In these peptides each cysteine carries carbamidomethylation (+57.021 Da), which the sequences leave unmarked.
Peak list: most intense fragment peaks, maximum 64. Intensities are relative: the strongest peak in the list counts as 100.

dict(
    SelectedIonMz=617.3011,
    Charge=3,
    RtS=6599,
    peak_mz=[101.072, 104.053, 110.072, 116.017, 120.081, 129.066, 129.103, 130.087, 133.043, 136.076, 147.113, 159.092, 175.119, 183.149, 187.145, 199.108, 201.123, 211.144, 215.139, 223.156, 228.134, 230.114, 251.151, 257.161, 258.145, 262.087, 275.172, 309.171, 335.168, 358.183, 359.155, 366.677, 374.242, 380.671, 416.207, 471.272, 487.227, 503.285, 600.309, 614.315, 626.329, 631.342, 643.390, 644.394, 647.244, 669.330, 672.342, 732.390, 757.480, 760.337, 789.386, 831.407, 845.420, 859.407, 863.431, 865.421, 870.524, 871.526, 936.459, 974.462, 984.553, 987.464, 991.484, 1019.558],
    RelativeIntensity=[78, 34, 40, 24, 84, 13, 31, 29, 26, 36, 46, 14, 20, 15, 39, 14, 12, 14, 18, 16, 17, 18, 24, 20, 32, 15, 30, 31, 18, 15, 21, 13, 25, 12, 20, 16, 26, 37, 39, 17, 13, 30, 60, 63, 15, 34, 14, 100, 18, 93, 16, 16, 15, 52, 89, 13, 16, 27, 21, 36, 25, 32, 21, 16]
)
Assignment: LPLM[Oxidation]ECVQMTQEVQK
How sure: 98%
Other candidates: none in contention
Mods: oxidation on M4
Chemical formula: C77H132N20O26S3
Monoisotopic mass: 1848.8784 Da
Precursor mass error: +1.7 ppm
Intensity explained: 56%
Cleavages seen: 11 of 14
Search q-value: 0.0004
Neutral mass: 1848.881 Da
Order taken from the database: L1-P2, L3-E5
Marked peaks: Imm-Q = 101.072, Imm-M = 104.053, y1-H2O = 129.103, y1-NH3 = 130.087, Imm-C(cam) = 133.043, y1 = 147.113, a2 = 183.149, b2 = 211.144, internal VQ = 228.134, internal TQ = 230.114, y2-H2O = 257.161, y2-NH3 = 258.145, y2 = 275.172, y6-NH3 2+ = 358.183, internal TQE = 359.155, y3 = 374.242, internal PLM[Oxidation]E = 487.227, y4 = 503.285, b5 = 600.309, y5-NH3 = 614.315, y5 = 631.342, y6 = 732.390, b6 = 760.337, a7 = 831.407, y7-H2O = 845.420, b7 = 859.407, y7 = 863.431, y8-NH3 = 974.462, b8 = 987.464, y8 = 991.484

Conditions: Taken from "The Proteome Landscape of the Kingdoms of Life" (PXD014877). The digestion used trypsin. MS2 spectra: HCD, acquired on Q Exactive.